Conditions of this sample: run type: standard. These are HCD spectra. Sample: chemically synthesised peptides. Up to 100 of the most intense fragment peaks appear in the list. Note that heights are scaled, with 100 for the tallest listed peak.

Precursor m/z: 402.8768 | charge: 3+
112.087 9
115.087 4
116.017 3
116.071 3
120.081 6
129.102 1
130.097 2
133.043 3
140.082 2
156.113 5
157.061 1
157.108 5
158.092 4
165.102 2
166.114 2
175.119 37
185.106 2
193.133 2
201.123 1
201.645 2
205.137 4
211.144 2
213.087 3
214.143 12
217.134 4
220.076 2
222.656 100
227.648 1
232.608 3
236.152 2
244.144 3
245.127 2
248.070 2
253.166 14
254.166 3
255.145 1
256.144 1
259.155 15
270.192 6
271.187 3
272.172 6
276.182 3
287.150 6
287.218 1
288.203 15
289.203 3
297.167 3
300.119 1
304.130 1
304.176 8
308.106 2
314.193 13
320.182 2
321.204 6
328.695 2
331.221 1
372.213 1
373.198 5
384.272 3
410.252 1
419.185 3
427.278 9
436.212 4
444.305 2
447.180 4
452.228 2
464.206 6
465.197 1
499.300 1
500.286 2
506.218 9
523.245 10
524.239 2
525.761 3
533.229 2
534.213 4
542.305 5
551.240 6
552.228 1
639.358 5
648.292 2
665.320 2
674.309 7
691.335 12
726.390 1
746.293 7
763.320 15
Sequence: RFC[Carbamidomethyl]SPDLRR (99%)
PTMs: carbamidomethylation on C3; Formula: C50H83N19O14S; Explained intensity: 65%; Backbone bonds with an ion: 8 of 8; Order not shown by the fragments: none
Explained peaks:
ion	m/z
immonium R-NH3	112.087
immonium F	120.081
immonium C(cam)	133.043
y1-H2O	157.108
y1-NH3	158.092
y2^2	166.114
y1	175.119
PD internal	213.087
y3-NH3^2	214.143
C[Carbamidomethyl]S-CO internal	220.076
y3^2	222.656
b3^2	232.608
C[Carbamidomethyl]S internal	248.070
LR internal	270.192
a2	276.182
b2-NH3	287.150
SPD internal	300.119
b2	304.176
FC[Carbamidomethyl] internal	308.106
y2-NH3	314.193
y5-NH3^2	320.182
y5^2	328.695
y2	331.221
y6^2	372.213
y3-NH3	427.278
a3	436.212
y3	444.305
b3-NH3	447.180
y7^2	452.228
b3	464.206
a4	523.245
y8^2	525.761
b4-H2O	533.229
b4-NH3	534.213
y4-NH3	542.305
b4	551.240
y5-NH3	639.358
b5	648.292
y6-NH3	726.390
b6-NH3	746.293
b6	763.320